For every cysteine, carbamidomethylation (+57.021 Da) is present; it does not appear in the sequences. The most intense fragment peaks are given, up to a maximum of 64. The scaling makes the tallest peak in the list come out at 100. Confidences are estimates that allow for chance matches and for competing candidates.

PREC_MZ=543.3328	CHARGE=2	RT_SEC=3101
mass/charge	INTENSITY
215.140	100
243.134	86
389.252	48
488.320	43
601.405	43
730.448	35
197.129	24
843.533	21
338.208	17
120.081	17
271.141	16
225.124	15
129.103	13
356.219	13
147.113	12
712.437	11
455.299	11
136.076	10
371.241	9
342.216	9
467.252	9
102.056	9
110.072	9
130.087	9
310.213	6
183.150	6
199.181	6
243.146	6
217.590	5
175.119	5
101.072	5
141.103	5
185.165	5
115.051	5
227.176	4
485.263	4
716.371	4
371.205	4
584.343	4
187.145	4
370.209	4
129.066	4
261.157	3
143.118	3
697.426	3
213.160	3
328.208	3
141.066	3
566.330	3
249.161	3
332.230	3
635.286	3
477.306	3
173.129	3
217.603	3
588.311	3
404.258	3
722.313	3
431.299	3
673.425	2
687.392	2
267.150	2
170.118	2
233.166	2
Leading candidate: ELLEIVK[+114.0429]K
Est. probability: 0.99
PTMs: a diglycine remnant of ubiquitin on K7
Share of listed intensity explained: 73%
Source protein: S-adenosylmethionine synthase isoform type-2 (MAT2A, P31153)
Protein's organism: Homo sapiens
Ions assigned:
215.140 a2
243.134 b2
389.252 y2
488.320 y3
601.405 y4
730.448 y5
843.533 y6
338.208 b3-H2O
225.124 b2-H2O
129.103 y1-H2O
356.219 b3
147.113 y1
712.437 y5-H2O
455.299 int. IVK[+114.0429]
371.241 y2-H2O
342.216 int. VK[+114.0429]
467.252 b4-H2O
102.056 a1
130.087 y1-NH3
199.181 int. LL-CO
185.165 int. IV-CO
227.176 int. LL
485.263 b4
584.343 int. EIVK[+114.0429]
213.160 int. IV

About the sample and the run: Organism of origin: Homo sapiens. Sample conditions: strain: U2OS; material: cells; treatment: MG132 (proteasome inhibitor); dose: 10 µM; time: 4 h; medium: DMEM with 10% fetal bovine serum; extract: diGly (K-ε-GG) antibody enrichment; fraction: pool P2. Digestion was done with trypsin. The fragmentation method was HCD, and the measurements were made on Q Exactive.